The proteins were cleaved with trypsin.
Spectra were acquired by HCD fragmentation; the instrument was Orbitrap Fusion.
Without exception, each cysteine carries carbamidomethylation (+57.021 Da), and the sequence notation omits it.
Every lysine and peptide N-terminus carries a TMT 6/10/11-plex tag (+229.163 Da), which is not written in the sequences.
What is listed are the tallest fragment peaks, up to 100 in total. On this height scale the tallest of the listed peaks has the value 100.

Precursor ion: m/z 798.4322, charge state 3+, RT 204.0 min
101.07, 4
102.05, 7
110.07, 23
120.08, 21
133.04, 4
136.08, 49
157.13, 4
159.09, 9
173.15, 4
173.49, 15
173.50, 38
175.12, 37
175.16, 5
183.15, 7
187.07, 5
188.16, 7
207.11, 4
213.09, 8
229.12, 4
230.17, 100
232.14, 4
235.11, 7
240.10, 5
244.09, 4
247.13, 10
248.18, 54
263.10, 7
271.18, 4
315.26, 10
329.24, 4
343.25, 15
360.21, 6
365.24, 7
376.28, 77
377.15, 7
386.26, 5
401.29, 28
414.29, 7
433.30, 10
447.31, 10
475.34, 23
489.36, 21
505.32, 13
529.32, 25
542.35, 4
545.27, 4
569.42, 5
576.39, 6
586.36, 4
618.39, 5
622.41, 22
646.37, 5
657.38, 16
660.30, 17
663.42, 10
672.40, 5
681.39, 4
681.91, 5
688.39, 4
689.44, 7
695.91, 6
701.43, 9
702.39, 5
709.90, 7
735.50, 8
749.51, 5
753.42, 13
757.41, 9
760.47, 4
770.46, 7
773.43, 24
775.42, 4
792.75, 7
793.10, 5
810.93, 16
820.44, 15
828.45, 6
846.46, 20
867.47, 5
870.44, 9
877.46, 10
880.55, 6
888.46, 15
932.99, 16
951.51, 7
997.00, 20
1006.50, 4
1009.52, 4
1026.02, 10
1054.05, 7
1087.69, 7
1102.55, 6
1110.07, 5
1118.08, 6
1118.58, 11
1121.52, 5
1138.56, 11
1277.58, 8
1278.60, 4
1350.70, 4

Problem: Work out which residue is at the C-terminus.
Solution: Arginine (R).

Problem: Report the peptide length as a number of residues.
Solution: 16 residues long.

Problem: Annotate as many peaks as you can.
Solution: 101.07 Imm-Q, 136.08 Imm-Y, 159.09 Imm-W, 175.12 y1+, 230.17 cleaved tag, 271.18 y2-NH3+, 315.26 a1+, 343.25 b1+, 401.29 y3+, 414.29 b2+, 529.32 b3+, 646.37 b7++, 695.91 b8++, 702.39 y5+, 753.42 b9++, 773.43 y6+, 792.75 precursor-NH3+++, 810.93 b10++, 820.44 b5+, 846.46 b11++, 870.44 y7-H2O+, 888.46 y7+, 932.99 y13++, 997.00 b13++, 1026.02 y15++, 1102.55 y9+

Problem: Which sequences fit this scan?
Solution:
#1 LADYQNKVDDAWDLLR	98%

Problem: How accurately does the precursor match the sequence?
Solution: Using the theoretical m/z of 798.4337, one obtains an error of -1.9 ppm.

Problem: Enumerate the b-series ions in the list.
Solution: b1, b2, b3, b5, b7, b8, b9, b10, b11 and b13.